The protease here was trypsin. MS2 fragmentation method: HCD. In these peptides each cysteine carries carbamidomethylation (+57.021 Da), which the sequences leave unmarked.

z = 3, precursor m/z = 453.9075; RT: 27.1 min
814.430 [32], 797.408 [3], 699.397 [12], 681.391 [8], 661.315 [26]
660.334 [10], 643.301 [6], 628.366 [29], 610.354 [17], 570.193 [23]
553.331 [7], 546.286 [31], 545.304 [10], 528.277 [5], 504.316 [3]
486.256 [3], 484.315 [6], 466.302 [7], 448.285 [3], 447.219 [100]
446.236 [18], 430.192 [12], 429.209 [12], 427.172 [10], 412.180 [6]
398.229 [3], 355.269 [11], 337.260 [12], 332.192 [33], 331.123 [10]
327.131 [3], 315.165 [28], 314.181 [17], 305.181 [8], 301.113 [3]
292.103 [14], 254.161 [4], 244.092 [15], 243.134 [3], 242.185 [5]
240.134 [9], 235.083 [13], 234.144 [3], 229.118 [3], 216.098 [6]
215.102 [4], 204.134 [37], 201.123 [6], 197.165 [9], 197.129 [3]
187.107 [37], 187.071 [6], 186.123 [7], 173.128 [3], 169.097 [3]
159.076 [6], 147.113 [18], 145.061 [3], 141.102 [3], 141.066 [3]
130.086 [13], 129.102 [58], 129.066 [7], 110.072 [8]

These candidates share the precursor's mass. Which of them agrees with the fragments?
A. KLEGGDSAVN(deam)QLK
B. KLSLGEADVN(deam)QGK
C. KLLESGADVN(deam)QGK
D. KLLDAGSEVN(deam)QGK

(C)

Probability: 98%
Ion assignments: 147.113: y1 | 204.134: y2 | 332.192: y3 | 447.219: y4 | 546.286: y5 | 661.315: y6 | 242.185: b2 | 355.269: b3 | 484.315: b4 | 628.366: b6 | 699.397: b7 | 814.430: b8 | 129.102: y1-H2O | 130.086: y1-NH3 | 186.123: y2-H2O | 187.107: y2-NH3 | 314.181: y3-H2O | 315.165: y3-NH3 | 429.209: y4-H2O | 430.192: y4-NH3 | 643.301: y6-H2O | 337.260: b3-H2O | 466.302: b4-H2O | 234.144: b4-NH3^2 | 553.331: b5-H2O | 610.354: b6-H2O | 681.391: b7-H2O | 797.408: b8-NH3 | 129.066: internal GA | 145.061: internal SG | 159.076: internal AD-CO | 187.071: internal AD | 215.102: internal DV | 216.098: internal SGA | 243.134: internal LE | 244.092: internal N(deam)Q | 301.113: internal N(deam)QG | 331.123: internal SGAD